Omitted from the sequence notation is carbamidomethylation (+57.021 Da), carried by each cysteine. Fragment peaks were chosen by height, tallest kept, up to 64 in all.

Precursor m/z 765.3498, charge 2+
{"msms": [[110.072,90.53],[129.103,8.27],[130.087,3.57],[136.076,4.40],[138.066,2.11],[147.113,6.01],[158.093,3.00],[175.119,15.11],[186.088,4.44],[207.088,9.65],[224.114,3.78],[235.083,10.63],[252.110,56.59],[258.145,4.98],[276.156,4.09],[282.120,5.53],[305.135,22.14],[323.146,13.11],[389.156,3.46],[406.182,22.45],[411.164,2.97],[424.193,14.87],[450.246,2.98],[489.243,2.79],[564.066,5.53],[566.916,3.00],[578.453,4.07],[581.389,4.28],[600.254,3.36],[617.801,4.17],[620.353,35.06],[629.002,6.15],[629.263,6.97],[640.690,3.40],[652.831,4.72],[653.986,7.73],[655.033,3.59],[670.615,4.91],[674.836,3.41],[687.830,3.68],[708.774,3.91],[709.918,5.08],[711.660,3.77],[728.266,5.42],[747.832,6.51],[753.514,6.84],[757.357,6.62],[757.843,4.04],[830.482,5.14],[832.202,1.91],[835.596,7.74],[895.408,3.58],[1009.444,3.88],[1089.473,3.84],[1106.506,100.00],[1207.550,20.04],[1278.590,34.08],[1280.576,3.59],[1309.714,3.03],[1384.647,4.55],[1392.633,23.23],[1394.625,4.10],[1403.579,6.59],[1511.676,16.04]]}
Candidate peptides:
1. HNATPNCDGIQFR (0.99)
Modifications: only the fixed ones; Formula: C63H96N22O21S; Precursor error: +0.6 ppm; Matched intensity: 69%; Cleavages seen: 9 of 12; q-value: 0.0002; Taxon: Trypanosoma brucei
Matched peaks: imm. H (110.072), y1-NH3 (158.093), y1 (175.119), internal NA (186.088), a2 (224.114), b2-NH3 (235.083), b2 (252.110), b3-H2O (305.135), b3 (323.146), b7-H2O^2 (389.156), b4-H2O (406.182), b4 (424.193), y3 (450.246), y5 (620.353), y7 (895.408), y8 (1009.444), y9-NH3 (1089.473), y9 (1106.506), y10 (1207.550), y11 (1278.590), y12 (1392.633)

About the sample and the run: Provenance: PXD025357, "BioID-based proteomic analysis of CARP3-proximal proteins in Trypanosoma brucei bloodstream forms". Sample source (organism): Trypanosoma brucei. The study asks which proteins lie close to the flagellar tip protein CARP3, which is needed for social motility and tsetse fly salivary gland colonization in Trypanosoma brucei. Sample details: material: cells; time: bloodstream form. Digest: trypsin. Spectra were acquired on Q Exactive. Fragment m/z values are singly charged equivalents where a charge could be assigned, and as recorded otherwise.